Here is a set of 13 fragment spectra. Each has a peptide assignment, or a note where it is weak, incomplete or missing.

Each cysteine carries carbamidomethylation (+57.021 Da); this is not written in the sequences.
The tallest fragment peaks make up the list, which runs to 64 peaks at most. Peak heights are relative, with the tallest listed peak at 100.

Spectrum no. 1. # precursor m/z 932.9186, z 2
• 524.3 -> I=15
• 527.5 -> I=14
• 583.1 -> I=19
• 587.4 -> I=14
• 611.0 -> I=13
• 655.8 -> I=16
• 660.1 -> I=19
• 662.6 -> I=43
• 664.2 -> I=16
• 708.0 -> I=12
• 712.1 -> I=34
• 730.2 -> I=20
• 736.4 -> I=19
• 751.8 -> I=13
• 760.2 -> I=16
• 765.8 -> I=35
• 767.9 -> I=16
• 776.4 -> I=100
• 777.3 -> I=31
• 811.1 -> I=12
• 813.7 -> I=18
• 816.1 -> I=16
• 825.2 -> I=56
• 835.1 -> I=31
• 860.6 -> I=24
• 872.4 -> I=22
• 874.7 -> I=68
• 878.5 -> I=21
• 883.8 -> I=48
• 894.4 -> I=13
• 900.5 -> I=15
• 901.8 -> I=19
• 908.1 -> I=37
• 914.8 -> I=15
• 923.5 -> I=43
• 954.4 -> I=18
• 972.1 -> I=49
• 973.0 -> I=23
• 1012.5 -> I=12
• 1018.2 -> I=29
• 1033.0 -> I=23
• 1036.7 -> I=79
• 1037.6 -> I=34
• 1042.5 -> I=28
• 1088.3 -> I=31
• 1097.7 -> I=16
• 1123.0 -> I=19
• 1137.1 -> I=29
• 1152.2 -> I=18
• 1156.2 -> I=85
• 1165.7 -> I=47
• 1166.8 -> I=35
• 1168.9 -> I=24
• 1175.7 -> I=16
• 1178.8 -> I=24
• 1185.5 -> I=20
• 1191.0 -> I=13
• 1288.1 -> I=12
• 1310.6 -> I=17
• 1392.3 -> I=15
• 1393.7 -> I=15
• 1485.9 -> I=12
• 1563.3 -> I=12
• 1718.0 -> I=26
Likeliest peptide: TS(+79.97)SDDIELFNTDSLVK selected as M+1, 0.50; alternatively TSS(+79.97)DDIELFNTDSLVK selected as M+1, 0.20; alternatively T(+79.97)SSDDIELFNTDSLVK selected as M+1, 0.20
What each peak is under the best match:
y(6)	662.6
b(7)-H3PO4	730.2
y(7)	776.4
y(7) 13C	777.3
precursor-H3PO4++	883.8
y(9)	1036.7
y(9) 13C	1037.6
b(9)	1088.3
y(10)	1165.7
y(10) 13C	1166.8
b(10)-NH3	1185.5
y(12)	1393.7

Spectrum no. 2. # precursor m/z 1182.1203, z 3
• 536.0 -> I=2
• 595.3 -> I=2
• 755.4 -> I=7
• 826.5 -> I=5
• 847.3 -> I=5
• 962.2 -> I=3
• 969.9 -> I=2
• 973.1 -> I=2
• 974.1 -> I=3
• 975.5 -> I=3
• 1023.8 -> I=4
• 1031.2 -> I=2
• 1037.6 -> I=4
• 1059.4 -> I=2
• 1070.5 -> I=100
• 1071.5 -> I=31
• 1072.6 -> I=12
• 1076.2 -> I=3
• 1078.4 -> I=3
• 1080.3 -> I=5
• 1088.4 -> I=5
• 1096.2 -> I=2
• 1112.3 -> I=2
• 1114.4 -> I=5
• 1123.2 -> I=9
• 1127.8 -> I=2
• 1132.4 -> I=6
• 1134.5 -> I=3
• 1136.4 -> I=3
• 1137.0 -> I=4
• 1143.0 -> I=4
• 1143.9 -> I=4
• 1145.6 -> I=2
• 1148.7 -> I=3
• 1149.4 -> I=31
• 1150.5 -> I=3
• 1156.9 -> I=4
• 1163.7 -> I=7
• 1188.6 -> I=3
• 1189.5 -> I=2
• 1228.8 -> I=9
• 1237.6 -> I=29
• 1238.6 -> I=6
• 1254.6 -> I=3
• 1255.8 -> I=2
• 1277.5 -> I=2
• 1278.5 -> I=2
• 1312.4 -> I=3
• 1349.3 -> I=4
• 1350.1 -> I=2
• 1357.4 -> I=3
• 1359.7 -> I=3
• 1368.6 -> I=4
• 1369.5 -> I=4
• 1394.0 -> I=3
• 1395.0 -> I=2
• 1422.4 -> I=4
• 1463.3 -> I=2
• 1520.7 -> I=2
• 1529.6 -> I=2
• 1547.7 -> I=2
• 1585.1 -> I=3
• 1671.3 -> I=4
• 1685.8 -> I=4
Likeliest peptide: AMGVEDEDDEADKDS(+79.97)DEDENALPFACFICR selected as M+1, 0.80; alternatively AMGVEDEDDEADKDS(+79.97)DEDEN(+0.98)ALPFACFICR, 0.15
What each peak is under the best match:
y(4)	595.3
y(5)	755.4
y(6)	826.5
b(8)	847.3
y(8)	1070.5
y(8) 13C	1071.5
b(19)++	1088.4
precursor-H3PO4+++	1149.4
b(22)-H3PO4++	1188.6
b(22)-H2O++ or b(22)-NH3++	1228.8
b(22)++ or y(10)-NH3	1237.6
y(10)	1254.6
b(12)	1277.5
b(12) 13C	1278.5
y(22)++	1349.3
b(24)++	1359.7
y(11)	1368.6
b(14)	1520.7
y(28)++	1671.3

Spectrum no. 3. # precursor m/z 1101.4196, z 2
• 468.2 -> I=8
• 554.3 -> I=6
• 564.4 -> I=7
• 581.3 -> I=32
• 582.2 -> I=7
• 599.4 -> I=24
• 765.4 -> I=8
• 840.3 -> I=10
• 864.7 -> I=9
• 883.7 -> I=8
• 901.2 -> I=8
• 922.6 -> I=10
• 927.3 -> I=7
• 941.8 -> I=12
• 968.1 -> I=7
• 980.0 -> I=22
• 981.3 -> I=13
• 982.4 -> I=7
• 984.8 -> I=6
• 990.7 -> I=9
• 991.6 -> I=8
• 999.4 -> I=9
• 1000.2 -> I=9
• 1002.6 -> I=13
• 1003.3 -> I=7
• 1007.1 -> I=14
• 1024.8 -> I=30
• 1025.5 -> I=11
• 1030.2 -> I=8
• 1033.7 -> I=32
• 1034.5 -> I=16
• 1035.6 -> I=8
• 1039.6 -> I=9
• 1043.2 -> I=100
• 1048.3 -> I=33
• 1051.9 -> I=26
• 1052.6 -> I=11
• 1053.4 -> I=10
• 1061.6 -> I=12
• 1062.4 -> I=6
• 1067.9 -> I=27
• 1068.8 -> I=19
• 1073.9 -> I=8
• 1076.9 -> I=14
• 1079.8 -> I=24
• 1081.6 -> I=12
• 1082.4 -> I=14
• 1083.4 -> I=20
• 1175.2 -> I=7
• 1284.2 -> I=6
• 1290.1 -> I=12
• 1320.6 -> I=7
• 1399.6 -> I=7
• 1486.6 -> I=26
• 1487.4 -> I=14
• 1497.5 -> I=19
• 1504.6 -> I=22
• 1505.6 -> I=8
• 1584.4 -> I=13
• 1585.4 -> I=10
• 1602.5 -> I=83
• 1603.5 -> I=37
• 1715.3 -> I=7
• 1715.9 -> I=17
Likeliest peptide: EIDQLPS(+79.97)PTSS(+79.97)NHDLDADS selected as M+1, 0.65; alternatively EIDQLPSPTS(+79.97)S(+79.97)NHDLDADS selected as M+1, 0.15; alternatively EIDQLPS(+79.97)PTS(+79.97)SNHDLDADS selected as M+1, 0.05; alternatively EIDQLPSPT(+79.97)SS(+79.97)NHDLDADS selected as M+1, 0.05
What each peak is under the best match:
b(4)-H2O	468.2
b(5)-H2O	581.3
b(5)-H2O 13C	582.2
b(5)	599.4
b(7)-H3PO4	765.4
y(16)++	922.6
y(17)++	980.0
b(18)-H3PO4++	999.4
b(18)++	1048.3
precursor-H3PO4++	1051.9
b(9)	1061.6
b(9) 13C	1062.4
y(12)-H2O	1320.6
y(14)-H3PO4	1504.6
y(14)	1602.5
y(14) 13C	1603.5
y(15)	1715.9

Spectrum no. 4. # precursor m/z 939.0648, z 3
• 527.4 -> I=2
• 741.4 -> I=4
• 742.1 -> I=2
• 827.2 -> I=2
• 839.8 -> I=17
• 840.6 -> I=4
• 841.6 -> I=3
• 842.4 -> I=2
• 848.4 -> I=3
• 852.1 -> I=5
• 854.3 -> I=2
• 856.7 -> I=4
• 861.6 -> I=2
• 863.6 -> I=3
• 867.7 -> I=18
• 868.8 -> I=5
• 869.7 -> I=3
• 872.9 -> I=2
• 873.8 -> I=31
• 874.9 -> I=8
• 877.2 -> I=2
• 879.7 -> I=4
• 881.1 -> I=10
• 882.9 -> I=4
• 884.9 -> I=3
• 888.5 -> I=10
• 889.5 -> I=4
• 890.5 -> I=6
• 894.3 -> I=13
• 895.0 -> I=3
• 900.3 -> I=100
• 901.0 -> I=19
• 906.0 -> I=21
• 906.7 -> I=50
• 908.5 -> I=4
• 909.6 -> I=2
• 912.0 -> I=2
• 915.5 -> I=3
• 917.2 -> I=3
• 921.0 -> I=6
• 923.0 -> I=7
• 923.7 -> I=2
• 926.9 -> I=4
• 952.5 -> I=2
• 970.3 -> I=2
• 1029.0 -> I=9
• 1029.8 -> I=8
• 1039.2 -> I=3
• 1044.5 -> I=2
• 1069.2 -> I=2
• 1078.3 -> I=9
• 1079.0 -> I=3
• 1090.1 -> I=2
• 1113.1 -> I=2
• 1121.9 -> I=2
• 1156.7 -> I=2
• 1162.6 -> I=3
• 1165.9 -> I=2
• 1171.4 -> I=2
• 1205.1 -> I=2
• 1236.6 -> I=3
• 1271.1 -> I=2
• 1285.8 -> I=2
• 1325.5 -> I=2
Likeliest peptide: SSSGSSS(+79.97)PGRS(+79.97)PVRYYDEQIYGFK selected as M+1, 0.25; alternatively S(+79.97)SSGSSSPGRS(+79.97)PVRYYDEQIYGFK selected as M+1, 0.25; alternatively SSSGSS(+79.97)SPGRS(+79.97)PVRYYDEQIYGFK selected as M+1, 0.15; alternatively SSS(+79.97)GSSSPGRS(+79.97)PVRYYDEQIYGFK selected as M+1, 0.15
What each peak is under the best match:
y(11)++	741.4
y(13)++	839.8
y(14)-H3PO4++	873.8
y(22)+++	881.1
precursor-H3PO4+++	906.0
b(16)++	908.5
y(14)++	923.0
y(17)-H3PO4++	1029.0
b(11)-H3PO4	1039.2
y(17)++	1078.3
y(9)	1162.6

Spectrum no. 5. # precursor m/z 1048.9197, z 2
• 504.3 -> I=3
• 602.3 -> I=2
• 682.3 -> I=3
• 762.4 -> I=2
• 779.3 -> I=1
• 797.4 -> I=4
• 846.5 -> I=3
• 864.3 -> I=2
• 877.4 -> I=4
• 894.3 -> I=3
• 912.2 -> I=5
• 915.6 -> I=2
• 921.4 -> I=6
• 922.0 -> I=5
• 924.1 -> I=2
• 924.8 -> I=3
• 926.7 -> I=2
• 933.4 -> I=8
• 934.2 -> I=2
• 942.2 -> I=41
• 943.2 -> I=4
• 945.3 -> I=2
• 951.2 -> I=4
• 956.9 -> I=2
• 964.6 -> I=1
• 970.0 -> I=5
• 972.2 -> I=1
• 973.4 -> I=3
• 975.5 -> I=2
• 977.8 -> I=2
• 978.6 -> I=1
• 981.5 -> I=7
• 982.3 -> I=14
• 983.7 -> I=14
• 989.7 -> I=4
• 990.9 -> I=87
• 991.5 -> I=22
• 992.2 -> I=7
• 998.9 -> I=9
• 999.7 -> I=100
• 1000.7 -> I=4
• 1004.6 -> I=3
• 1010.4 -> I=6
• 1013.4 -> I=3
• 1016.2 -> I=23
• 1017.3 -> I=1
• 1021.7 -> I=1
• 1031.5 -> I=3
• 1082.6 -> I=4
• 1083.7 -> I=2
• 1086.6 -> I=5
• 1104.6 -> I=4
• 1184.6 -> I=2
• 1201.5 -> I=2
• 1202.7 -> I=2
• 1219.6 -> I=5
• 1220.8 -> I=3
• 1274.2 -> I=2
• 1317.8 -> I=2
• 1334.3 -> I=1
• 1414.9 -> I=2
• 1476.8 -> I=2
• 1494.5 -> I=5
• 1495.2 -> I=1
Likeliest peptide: DHRAS(+79.97)DDDEEGEIRSER selected as M+1, 0.99
Mods: phosphorylation on S5; Intensity explained: 58%
What each peak is:
b(6)	762.4
b(7)-H3PO4	779.3
y(7)	846.5
b(7)	877.4
b(8)-H3PO4	894.3
y(16)-H3PO4++	942.2
y(16)-H2O++ or y(16)-NH3++	982.3
y(16)++	990.9
b(8)	992.2
precursor-H3PO4++	999.7
y(9)-H2O	1086.6
y(9)	1104.6
y(10)-H2O	1201.5
y(10)	1219.6
y(10) 13C	1220.8

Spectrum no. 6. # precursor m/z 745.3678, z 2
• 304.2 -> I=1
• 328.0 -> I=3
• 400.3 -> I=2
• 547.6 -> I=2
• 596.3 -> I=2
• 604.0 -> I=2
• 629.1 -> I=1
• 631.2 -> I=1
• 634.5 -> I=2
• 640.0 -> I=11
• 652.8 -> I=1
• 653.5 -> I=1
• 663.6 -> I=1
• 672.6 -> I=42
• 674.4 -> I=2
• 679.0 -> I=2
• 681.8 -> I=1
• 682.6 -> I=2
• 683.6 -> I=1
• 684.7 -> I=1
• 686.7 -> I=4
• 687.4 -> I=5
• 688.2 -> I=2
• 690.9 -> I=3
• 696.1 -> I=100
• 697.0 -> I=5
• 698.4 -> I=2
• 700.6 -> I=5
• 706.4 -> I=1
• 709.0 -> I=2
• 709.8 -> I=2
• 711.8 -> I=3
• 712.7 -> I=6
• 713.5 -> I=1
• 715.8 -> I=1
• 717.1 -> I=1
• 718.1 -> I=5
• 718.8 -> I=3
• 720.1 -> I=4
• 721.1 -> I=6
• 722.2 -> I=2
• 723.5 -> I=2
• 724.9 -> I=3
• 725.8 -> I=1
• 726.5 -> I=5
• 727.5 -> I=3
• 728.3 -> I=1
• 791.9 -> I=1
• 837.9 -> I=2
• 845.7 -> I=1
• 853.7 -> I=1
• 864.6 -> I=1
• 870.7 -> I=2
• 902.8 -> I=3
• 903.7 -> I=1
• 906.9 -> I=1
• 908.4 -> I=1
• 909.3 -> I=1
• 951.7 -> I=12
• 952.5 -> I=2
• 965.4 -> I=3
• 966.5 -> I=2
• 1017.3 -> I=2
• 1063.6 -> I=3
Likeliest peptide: ALLKGPGNYS(+79.97)FNK selected as M+1, 0.80
What each peak is:
y(11)-H3PO4++	604.0
y(5)-H3PO4	640.0
precursor-H3PO4++	696.1
a(8)	723.5
y(8)-H3PO4	908.4
y(9)-H3PO4	965.4
y(9)-H3PO4 13C	966.5

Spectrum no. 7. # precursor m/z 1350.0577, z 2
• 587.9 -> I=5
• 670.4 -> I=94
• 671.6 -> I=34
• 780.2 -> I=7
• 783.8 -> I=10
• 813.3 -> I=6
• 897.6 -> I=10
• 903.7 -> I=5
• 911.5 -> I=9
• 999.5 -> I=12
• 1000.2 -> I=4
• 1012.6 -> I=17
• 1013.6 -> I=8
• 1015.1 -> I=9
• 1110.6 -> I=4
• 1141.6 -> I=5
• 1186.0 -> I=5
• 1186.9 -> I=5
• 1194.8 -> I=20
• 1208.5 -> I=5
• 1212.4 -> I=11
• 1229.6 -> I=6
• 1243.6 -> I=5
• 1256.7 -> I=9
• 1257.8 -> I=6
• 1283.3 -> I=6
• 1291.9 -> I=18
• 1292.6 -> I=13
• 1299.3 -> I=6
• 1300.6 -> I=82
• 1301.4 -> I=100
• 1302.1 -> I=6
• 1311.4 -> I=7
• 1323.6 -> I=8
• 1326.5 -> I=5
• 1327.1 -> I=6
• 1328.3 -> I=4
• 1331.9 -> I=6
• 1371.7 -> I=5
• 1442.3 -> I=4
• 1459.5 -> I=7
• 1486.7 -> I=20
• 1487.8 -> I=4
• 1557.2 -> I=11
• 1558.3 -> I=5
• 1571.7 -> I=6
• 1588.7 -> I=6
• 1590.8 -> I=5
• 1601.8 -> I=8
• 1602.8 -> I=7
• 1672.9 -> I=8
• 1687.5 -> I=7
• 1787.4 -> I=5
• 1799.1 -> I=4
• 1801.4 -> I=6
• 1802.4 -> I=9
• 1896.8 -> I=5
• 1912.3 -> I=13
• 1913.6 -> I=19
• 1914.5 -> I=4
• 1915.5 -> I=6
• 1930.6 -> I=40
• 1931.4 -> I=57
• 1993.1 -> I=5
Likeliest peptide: VIAS(+79.97)DDDDDADDDDEDNIPISILK selected as M+1, 0.99
Mods: phosphorylation on S4; Intensity explained: 52%
What each peak is:
y(6)	670.4
y(7)	783.8
b(8)-H3PO4	813.3
y(8)	897.6
b(8)	911.5
b(10)-H3PO4	999.5
y(9)	1012.6
y(9) 13C	1013.6
y(10)	1141.6
y(22)-H3PO4++	1194.8
b(11)	1212.4
b(12)-H3PO4	1229.6
y(22)++	1243.6
y(11)	1256.7
y(11) 13C	1257.8
precursor-H3PO4++	1300.6
y(12)	1371.7
b(13)	1442.3
b(14)-H3PO4	1459.5
y(13)	1486.7
y(13) 13C	1487.8
b(14)	1557.2
b(14) 13C	1558.3
b(15)-H3PO4	1588.7
y(14)	1601.8
y(14) 13C	1602.8
y(15)	1672.9
b(16)	1801.4
b(17)	1915.5
b(18)-H3PO4	1930.6

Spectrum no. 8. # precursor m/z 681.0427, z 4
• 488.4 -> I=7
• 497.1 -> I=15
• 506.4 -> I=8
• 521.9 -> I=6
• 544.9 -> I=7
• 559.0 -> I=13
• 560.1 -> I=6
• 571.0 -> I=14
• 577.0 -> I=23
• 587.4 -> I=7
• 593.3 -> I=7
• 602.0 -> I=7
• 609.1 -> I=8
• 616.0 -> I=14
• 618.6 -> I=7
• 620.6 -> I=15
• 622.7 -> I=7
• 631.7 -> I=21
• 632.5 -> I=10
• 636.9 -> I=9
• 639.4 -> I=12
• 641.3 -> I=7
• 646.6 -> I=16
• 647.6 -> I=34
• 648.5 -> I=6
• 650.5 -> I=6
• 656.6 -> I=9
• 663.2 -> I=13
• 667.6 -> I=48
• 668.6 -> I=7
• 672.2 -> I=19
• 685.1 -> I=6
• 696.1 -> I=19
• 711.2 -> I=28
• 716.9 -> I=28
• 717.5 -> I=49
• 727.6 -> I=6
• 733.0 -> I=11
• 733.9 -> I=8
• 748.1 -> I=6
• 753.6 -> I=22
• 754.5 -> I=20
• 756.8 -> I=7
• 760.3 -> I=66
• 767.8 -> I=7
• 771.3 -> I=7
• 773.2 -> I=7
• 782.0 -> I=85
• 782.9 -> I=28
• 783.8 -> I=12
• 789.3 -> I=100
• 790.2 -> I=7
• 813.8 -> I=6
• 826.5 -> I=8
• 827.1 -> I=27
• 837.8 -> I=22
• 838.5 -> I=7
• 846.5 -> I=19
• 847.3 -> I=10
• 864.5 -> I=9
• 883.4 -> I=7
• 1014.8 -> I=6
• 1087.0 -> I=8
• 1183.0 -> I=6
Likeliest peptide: ELLSELKSEEGDGT(+79.97)PHS(+79.97)SASPFSR selected as M+1, 0.20; alternatively ELLSELKSEEGDGT(+79.97)PHSSAS(+79.97)PFSR selected as M+1, 0.15; alternatively ELLSELKSEEGDGT(+79.97)PHSS(+79.97)ASPFSR selected as M+1, 0.15; alternatively ELLS(+79.97)ELKS(+79.97)EEGDGTPHSSASPFSR selected as M+1, 0.10
What each peak is under the best match:
y(4)-H2O	488.4
y(4)	506.4
y(10)++	577.0
y(5)	593.3
y(11)-H3PO4++	618.6
y(17)+++	636.9
precursor-H3PO4++++	656.6
y(11)++ or b(6)-H2O	667.6
y(12)++	696.1
y(13)++	753.6
y(20)+++	760.3
y(14)++	782.0
y(21)+++	789.3
y(15)++	846.5
b(8)-NH3	883.4
y(21)++	1183.0

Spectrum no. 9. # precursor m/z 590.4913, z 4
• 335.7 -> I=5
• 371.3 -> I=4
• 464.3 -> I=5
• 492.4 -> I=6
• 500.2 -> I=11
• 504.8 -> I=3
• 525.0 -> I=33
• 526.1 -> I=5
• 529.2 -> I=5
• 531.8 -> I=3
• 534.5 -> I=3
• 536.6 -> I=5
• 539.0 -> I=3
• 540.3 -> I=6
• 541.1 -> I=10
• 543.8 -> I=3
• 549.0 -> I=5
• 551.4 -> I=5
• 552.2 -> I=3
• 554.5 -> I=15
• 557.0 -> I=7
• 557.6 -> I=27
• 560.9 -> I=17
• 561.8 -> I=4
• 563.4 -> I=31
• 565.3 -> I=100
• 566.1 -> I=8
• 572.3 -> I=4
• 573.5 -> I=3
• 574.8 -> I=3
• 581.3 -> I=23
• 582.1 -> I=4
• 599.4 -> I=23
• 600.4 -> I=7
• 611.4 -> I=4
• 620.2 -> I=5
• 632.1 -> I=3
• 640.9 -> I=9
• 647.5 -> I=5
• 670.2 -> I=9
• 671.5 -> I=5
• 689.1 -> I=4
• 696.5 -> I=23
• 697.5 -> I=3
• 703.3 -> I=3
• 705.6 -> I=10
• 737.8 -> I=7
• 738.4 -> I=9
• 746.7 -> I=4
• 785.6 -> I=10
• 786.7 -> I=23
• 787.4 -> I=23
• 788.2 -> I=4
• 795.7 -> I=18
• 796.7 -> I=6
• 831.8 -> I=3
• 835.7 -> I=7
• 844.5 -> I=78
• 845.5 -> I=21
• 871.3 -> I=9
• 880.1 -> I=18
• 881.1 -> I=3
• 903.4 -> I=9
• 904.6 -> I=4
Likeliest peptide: KEIEVADYES(+79.97)S(+79.97)DEDRHFK selected as M+2, 0.90
Mods: phosphorylation on S10 and phosphorylation on S11; Intensity explained: 48%
What each peak is:
b(3)	371.3
b(4)	500.2
y(11)+++	525.0
y(12)+++	563.4
precursor-H3PO4++++	565.3
b(5)	599.4
b(5) 13C	600.4
y(9)++	640.9
b(6)	670.2
y(10)++	705.6
y(11)++	786.7
y(12)++	844.5
y(13)++	880.1

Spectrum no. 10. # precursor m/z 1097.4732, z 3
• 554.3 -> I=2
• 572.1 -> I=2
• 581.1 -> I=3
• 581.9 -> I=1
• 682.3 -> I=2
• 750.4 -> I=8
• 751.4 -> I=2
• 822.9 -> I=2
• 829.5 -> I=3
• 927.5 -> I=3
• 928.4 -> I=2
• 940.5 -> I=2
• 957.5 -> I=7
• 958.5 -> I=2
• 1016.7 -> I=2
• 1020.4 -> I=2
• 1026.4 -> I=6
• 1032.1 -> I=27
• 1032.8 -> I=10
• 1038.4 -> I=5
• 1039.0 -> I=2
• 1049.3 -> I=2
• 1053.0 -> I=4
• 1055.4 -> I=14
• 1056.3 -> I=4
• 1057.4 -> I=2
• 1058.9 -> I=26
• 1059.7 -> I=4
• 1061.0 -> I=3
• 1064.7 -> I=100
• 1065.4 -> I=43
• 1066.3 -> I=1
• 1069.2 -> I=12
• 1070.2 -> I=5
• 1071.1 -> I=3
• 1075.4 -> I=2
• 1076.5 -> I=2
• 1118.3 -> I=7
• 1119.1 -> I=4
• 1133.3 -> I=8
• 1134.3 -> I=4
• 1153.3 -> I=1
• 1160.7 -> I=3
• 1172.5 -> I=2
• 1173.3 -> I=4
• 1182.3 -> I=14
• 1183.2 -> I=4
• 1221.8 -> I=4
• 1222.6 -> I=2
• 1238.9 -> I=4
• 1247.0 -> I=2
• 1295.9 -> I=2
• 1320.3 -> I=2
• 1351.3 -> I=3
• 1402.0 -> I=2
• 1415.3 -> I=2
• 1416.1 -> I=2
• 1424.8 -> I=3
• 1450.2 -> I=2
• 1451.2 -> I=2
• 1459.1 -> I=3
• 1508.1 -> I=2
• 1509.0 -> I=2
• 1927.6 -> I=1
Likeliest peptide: KFS(+79.97)EQNIGAPPSYEEAVSDSRS(+79.97)PVYSER selected as M+1, 0.80; alternatively KFS(+79.97)EQNIGAPPSYEEAVSDS(+79.97)RSPVYSER selected as M+1, 0.10
What each peak is under the best match:
y(6)	750.4
y(6) 13C	751.4
b(7)-H3PO4	829.5
b(7)	927.5
b(9)-H3PO4	957.5
b(9)-H3PO4 13C	958.5
b(9)-NH3	1038.4
b(9)	1055.4
b(9) 13C	1056.3
precursor-H3PO4+++	1064.7
b(19)++	1065.4
y(19)-H3PO4++ or y(18)++	1069.2
y(19)++	1118.3
y(21)-H3PO4++	1133.3
y(9)	1160.7
y(21)++	1182.3
b(22)-H3PO4++	1221.8
y(23)++	1295.9
b(25)++	1450.2

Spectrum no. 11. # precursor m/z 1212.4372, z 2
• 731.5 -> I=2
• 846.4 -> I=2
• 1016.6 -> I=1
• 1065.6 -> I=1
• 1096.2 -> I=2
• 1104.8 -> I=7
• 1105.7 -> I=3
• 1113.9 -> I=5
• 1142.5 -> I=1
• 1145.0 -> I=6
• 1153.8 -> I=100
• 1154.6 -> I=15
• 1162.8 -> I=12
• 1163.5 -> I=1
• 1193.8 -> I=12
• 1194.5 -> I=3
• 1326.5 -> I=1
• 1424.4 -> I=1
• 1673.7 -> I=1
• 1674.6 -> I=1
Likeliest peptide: EYGFEEDKS(+79.97)DS(+79.97)EDENDVVR selected as M+2, 0.90
Mods: phosphorylation on S9 and phosphorylation on S11; Intensity explained: 9%
What each peak is:
y(6)	731.5
y(7)	846.4
precursor-H3PO4++	1162.8
y(11)-H3PO4	1326.5

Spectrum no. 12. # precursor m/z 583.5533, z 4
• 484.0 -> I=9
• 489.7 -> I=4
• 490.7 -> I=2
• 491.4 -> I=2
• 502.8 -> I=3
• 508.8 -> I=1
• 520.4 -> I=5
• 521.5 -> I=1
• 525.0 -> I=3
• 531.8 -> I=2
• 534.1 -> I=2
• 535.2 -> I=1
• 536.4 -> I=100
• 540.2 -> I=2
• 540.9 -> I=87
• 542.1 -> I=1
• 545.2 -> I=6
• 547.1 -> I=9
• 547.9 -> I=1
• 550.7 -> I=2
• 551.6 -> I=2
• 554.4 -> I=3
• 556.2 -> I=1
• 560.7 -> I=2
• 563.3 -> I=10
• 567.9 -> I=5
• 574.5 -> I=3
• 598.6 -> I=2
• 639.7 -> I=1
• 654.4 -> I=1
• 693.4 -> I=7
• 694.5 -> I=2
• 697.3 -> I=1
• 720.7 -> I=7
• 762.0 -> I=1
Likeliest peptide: no confident match

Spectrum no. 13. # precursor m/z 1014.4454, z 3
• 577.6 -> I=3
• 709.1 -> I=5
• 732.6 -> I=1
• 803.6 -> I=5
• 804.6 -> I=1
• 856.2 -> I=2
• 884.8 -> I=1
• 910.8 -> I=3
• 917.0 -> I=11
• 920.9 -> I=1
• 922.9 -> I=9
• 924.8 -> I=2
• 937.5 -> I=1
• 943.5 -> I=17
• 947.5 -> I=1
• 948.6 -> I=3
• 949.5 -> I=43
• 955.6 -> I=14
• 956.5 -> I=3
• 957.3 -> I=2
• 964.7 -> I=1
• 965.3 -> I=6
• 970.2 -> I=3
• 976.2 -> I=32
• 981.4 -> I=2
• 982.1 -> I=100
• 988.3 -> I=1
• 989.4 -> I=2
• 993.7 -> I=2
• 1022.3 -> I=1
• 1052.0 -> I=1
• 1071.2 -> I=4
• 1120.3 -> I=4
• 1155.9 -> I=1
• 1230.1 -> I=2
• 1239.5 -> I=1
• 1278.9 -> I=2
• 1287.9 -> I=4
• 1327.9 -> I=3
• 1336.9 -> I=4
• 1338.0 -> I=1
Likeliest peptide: LRVTYVAPPRPPS(+79.97)PVHEGS(+79.97)EEGSS(+79.97)PR, 0.65; alternatively LRVTYVAPPRPPS(+79.97)PVHEGS(+79.97)EEGS(+79.97)SPR, 0.15; alternatively LRVTYVAPPRPPS(+79.97)PVHEGSEEGS(+79.97)S(+79.97)PR, 0.10
What each peak is under the best match:
b(10)++	577.6
b(13)-H3PO4++	709.1
b(7)	803.6
b(7) 13C	804.6
precursor-H3PO4+++	982.1
y(19)++	1120.3
y(23)-H3PO4++	1287.9

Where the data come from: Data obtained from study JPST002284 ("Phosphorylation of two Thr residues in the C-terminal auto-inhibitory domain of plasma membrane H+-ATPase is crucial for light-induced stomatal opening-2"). The sample was sourced from Arabidopsis thaliana. Phosphoproteome analysis of Arabidopsis guard cell protoplasts from wild type and phot1-5 phot2-1 mutant, kept under red light with or without a blue light pulse. The aim is to find which H+-ATPase sites are phosphorylated in response to blue light in a phototropin-dependent way. Cleaved with trypsin. For these measurements the instrument was LTQ Orbitrap. The fragment scans are low resolution (about ±0.5 m/z).